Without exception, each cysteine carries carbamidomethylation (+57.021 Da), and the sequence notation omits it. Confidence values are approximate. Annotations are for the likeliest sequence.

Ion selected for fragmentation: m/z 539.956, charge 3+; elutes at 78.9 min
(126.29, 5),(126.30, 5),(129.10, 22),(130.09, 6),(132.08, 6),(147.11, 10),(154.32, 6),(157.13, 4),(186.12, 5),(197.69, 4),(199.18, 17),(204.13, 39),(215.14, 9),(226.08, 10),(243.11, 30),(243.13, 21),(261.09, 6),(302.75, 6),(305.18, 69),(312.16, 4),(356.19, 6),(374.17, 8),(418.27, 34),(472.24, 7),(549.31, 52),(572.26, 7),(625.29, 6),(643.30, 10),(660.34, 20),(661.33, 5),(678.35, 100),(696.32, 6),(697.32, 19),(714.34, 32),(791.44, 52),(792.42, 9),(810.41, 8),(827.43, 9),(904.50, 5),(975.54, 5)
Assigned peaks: 147.11 = y1; 204.13 = y2; 305.18 = y3; 418.27 = y4; 549.31 = y5; 678.35 = y6; 791.44 = y7; 904.50 = y8; 975.54 = y9; 243.11 = b2; 356.19 = b3; 572.26 = b5; 643.30 = b6; 714.34 = b7; 827.43 = b8; 129.10 = y1-H2O; 130.09 = y1-NH3; 186.12 = y2-H2O; 660.34 = y6-H2O; 661.33 = y6-NH3; 226.08 = b2-NH3; 625.29 = b6-H2O; 696.32 = b7-H2O; 697.32 = b7-NH3; 810.41 = b8-NH3; 215.14 = int(LT); 243.13 = int(IE); 261.09 = int(EM); 374.17 = int(IEM)
Leading candidate: NQIDTAALIEMLTGK - confident, 99%
PTMs: none
Molecular formula: C69H120N18O24S
Theoretical neutral mass: 1616.8444 Da
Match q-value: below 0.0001
Measured neutral mass: 1616.846 Da
Order not fixed by the main ion series: N1-Q2, D4-T5

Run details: Species of origin: Drosophila melanogaster. The peptides come from proteins digested with trypsin. The mass spectrometer used was Q Exactive HF, with HCD as the fragmentation method.